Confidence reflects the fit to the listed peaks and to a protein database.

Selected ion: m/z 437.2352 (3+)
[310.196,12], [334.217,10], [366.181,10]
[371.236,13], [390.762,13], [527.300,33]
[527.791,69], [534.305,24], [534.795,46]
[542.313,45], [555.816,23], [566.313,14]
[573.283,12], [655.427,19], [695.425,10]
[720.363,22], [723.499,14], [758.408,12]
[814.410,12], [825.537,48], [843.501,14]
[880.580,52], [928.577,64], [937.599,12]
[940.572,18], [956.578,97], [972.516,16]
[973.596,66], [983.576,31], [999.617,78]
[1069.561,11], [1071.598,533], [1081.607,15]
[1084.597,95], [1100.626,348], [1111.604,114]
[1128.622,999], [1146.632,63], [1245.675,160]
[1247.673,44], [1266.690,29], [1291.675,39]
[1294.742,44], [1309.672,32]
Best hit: RTLKRLGMDGY
Conf.: 0.95
Modifications: none
Elemental formula: C56H96N18O16S
Theoretical neutral mass: 1308.6972 Da
Mass error: -10.3 ppm
Explained intensity: 69%
Protein: Lysozyme C (LYZ, P61626)
Protein positions: 28-38
Taxon: Homo sapiens
Stretches of unproven order: R1-L3, K4-R5, L6-G7
Interpreted peaks: 1128.622 is b10, 1071.598 is b9, 1100.626 is a10, 1111.604 is b10-NH3, 956.578 is b8, 527.791 is b9-NH3++, 928.577 is a8, 825.537 is b7, 527.300 is b9-H2O++, 555.816 is b10-H2O++, 655.427 is b5, 371.236 is b3

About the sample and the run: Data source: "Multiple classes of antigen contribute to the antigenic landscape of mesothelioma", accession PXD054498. The sample analysed here came from Homo sapiens. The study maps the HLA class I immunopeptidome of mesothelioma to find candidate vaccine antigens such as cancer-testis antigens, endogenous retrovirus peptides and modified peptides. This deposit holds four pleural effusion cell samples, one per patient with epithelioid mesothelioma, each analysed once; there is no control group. Recorded for this sample: material: pleural effusion cells; clinical group: epithelioid malignant pleural mesothelioma; extract: HLA class I peptides (W6/32 immunoprecipitation). The peptides were analyzed without enzymatic digestion. The measurements were made on Bruker Daltonics timsTOF series.